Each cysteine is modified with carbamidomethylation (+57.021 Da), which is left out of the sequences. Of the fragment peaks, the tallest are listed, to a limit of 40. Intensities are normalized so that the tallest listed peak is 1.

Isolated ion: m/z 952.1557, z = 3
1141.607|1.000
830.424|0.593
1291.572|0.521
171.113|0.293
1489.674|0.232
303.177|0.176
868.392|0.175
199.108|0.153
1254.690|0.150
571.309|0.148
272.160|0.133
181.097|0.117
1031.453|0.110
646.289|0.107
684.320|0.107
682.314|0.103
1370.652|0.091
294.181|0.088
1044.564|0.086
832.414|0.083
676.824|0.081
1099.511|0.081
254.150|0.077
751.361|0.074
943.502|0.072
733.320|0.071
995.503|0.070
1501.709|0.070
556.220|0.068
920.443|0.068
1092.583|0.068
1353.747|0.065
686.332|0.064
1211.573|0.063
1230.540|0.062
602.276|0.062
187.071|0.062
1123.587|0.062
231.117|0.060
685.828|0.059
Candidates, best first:
  VATPVDWKN[+0.9840]GDSVMVLPTIPEEEAKK	75%
  something else	25%
Observed mass: 2853.445 Da
What each peak is: 171.113 b2, 181.097 internal TP-H2O, 199.108 internal TP, 231.117 internal VM, 254.150 b3-H2O, 272.160 b3, 556.220 internal PEEEA, 571.309 y10++, 676.824 b13-H2O++, 684.320 internal PEEEAK, 685.828 b13++, 686.332 b13++ isotope, 751.361 b14++, 830.424 y7, 943.502 y8, 1044.564 y9, 1123.587 y10-H2O, 1141.607 y10, 1254.690 y11, 1353.747 y12, 1370.652 b13, 1501.709 b14

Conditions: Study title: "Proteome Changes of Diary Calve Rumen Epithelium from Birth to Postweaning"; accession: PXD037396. Species: Bos taurus. The study follows how the rumen epithelium of dairy calves changes in protein make-up from birth to after weaning. Male Holstein calves were sampled at day 0, 30, 60 and 90 of age, five per age. Their rumen epithelium was profiled by label-free shotgun proteomics. Recorded for this sample: strain: Holstein; material: rumen epithelium. The protein sample was treated with trypsin for digestion. Recorded with HCD fragmentation (instrument: Q Exactive HF).